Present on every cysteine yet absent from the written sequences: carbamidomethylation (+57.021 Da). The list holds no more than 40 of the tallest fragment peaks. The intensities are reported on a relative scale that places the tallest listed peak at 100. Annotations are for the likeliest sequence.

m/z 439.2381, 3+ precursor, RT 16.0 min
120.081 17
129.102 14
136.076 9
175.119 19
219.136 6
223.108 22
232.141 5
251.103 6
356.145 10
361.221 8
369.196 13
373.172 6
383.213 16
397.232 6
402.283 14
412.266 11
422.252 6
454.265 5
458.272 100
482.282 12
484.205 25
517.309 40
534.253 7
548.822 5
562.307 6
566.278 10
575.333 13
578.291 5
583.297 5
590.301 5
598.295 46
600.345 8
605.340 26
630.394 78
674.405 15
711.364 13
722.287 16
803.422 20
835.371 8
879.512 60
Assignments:
ion	m/z
y1 +R	175.119
y3 +SV	361.221
y4 +P	458.272
y5 +F	605.340
b4	454.265
b6 +EQ	711.364
b5-NH3	566.278
int PEE	356.145
int PEEQ	484.205
F immonium	120.081
Best match: KVPEEQFPSVR [very strong, 99%]
PTMs: none; Molecular formula: C59H94N16O18; Explained intensity: 32%; Protein match: Alpha-amylase (CHLRE_08g362450v5, A0A2K3DGK5); Organism: Chlamydomonas reinhardtii; Observed mass: 1314.692 Da; Order not fixed by the main ion series: K1-E4, E5-Q6, S9-V10

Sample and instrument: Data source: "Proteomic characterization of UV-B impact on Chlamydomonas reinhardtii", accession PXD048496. The sample analysed here came from Chlamydomonas reinhardtii. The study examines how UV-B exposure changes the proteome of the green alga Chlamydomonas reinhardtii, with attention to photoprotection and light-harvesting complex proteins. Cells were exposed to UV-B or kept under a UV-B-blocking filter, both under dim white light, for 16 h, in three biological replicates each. The sample was digested using trypsin. For these measurements the instrument was Q Exactive HF.